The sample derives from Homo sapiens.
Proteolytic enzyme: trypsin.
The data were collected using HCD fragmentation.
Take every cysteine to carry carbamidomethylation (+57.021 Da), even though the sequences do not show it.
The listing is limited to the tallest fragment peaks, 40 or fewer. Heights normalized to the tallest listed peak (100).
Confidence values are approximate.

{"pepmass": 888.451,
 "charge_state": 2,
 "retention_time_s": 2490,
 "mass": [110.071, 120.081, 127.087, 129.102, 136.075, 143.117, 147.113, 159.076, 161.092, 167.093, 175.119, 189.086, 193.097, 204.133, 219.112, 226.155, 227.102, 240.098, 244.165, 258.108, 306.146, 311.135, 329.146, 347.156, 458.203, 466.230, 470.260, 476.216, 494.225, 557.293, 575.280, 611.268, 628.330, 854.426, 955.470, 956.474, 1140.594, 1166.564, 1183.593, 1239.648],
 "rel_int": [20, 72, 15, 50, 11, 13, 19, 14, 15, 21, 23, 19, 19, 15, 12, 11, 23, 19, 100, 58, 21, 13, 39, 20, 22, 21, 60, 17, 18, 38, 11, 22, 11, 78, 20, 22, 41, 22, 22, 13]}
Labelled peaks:
Imm-F: 120.081
y1-H2O: 129.102
y1: 147.113
int. SA: 159.076
a2: 161.092
b2: 189.086
int. AF: 219.112
y2-H2O: 226.155
int. PE: 227.102
y2: 244.165
b3-H2O: 258.108
int. SAF: 306.146
b4-H2O: 329.146
b4: 347.156
a5: 466.230
y4: 470.260
b5-H2O: 476.216
b5: 494.225
y5: 557.293
b6-H2O: 575.280
int. PEASPE: 611.268
y6: 628.330
y8: 854.426
y9: 955.470
y9 isotope: 956.474
y11-NH3: 1166.564
y11: 1183.593
Peptide: TSSAFVGK(carb)TPEASPEPK
P(correct): 99%
PTMs: carbamylation on K8
Cleavages seen: 11 of 16